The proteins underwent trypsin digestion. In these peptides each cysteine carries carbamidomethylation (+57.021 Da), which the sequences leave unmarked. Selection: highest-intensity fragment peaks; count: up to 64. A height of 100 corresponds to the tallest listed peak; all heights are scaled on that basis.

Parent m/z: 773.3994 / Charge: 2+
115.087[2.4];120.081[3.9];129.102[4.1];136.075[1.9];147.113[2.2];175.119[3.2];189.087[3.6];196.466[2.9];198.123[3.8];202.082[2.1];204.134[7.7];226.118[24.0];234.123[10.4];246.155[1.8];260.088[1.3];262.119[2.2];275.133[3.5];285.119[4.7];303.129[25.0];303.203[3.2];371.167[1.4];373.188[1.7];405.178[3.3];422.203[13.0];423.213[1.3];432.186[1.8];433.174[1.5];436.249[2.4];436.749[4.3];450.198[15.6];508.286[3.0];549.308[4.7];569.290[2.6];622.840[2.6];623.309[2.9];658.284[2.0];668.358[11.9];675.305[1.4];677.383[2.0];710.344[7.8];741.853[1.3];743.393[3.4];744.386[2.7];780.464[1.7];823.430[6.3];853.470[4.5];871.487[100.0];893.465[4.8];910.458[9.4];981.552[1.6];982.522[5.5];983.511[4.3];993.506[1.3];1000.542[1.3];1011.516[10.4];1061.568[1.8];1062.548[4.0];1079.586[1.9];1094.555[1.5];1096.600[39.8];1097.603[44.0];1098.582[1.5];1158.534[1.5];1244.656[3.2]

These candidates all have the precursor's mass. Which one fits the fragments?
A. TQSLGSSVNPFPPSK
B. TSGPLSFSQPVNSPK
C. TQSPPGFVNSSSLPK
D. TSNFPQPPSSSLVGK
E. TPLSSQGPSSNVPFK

D, namely TSNFPQPPSSSLVGK. Number of matched b and y ions: 1 for A, 2 for B, 1 for C, 11 for D and 1 for E.

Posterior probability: 99%
Peaks accounted for:
| m/z | ion |
|---|---|
| 147.113 | y1 |
| 204.134 | y2 |
| 303.203 | y3 |
| 677.383 | y7 |
| 871.487 | y9 |
| 436.249 | y9 2+ |
| 1096.600 | y11 |
| 189.087 | b2 |
| 303.129 | b3 |
| 450.198 | b4 |
| 675.305 | b6 |
| 129.102 | y1-H2O |
| 853.470 | y9-H2O |
| 982.522 | y10-NH3 |
| 285.119 | b3-H2O |
| 432.186 | b4-H2O |
| 433.174 | b4-NH3 |
| 658.284 | b6-NH3 |
| 275.133 | a3 |
| 422.203 | a4 |
| 198.123 | internal-PQ-CO |
| 202.082 | internal-SN |
| 226.118 | internal-PQ |
| 234.123 | internal-NF-CO |
| 262.119 | internal-NF |
| 373.188 | internal-FPQ |
| 569.290 | internal-PPSSSL |
| 120.081 | imm(F) |
| 1097.603 | y11 M+1 |